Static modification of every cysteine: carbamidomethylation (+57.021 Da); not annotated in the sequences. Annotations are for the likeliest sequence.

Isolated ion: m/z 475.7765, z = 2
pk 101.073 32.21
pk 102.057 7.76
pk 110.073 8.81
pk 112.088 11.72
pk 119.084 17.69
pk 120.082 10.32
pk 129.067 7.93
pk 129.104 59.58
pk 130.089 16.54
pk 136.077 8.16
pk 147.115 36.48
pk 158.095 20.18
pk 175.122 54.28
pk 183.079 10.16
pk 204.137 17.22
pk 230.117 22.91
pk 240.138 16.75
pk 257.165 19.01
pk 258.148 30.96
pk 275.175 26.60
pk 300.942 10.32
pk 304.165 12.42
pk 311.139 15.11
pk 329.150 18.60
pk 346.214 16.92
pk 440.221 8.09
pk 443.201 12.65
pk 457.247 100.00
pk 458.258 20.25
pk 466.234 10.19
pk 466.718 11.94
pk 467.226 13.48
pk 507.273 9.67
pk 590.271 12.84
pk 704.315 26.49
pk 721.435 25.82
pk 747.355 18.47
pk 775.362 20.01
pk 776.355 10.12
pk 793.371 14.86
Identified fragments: 147.115 [y1]; 204.137 [y2]; 721.435 [y6]; 230.117 [b2]; 130.089 [y1-17]; 120.082 [imm(F)]
Best candidate: TQFKLEGK
Confidence: 0.90
Chemical formula: C43H71N11O13
Theoretical neutral mass: 949.5233 Da
Precursor error: +15.9 ppm
Explained intensity: 16%
Backbone bonds with an ion: 3 of 7
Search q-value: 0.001
Stretches of unproven order: T1-Q2, F3-E6

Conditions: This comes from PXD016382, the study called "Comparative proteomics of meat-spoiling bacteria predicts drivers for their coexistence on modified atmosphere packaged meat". Enzymatic digestion was performed using trypsin. Acquired on Q Exactive HF-X with HCD.